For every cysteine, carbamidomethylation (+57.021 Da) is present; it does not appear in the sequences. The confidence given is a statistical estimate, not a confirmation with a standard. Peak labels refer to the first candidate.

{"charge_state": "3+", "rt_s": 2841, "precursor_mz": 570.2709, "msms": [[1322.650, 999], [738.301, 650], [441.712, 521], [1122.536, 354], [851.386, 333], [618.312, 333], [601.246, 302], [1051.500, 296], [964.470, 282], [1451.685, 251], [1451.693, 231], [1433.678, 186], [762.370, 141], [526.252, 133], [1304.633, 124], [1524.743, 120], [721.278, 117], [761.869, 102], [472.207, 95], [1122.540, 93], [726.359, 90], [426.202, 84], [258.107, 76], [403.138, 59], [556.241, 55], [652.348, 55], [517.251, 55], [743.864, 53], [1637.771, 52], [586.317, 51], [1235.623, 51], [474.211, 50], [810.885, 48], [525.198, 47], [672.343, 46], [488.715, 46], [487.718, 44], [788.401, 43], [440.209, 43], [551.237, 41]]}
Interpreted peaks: 472.207 is y3 +HCR, 601.246 is y4 +E, 738.301 is y5 +H, 851.386 is y6 +L, 426.202 is y6 2+, 964.470 is y7 +L, 1051.500 is y8 +S, 526.252 is y8 2+, 1122.540 is y9 +A, 1235.623 is y10 +L, 618.312 is y10 2+, 1322.650 is y11 +S, 1451.693 is y12 +E, 726.359 is y12 2+, 761.869 is y13 2+ +A, 1637.771 is y14 +D, 258.107 is b3 +ADA, 721.278 is y5-NH3, 517.251 is y8-H2O 2+, 1304.633 is y11-H2O, 1433.678 is y12-H2O, 762.370 is y13 2+ isotope
Candidates, best first:
  ADAESLASLLHEHCR: 99%
Mods: only the fixed ones | Formula: C70H113N23O25S | Calculated mass: 1707.7999 Da | Mass error: -5.3 ppm | Share of listed intensity explained: 71% | Backbone bonds with an ion: 12 of 14 | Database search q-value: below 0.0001 | Protein: NACHT, LRR and PYD domains-containing protein 5 (NLRP5, Q647I9) | Observed mass: 1707.791 Da | Residues whose order the peaks leave open: H13-R15

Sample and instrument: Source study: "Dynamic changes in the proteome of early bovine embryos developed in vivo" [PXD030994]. Species: Bos taurus. Conditions of this sample: strain: Holstein (donor dams); material: pooled embryos; setting: developed in vivo; time: blastocyst. The digesting enzyme was trypsin. These spectra were measured on timsTOF Pro.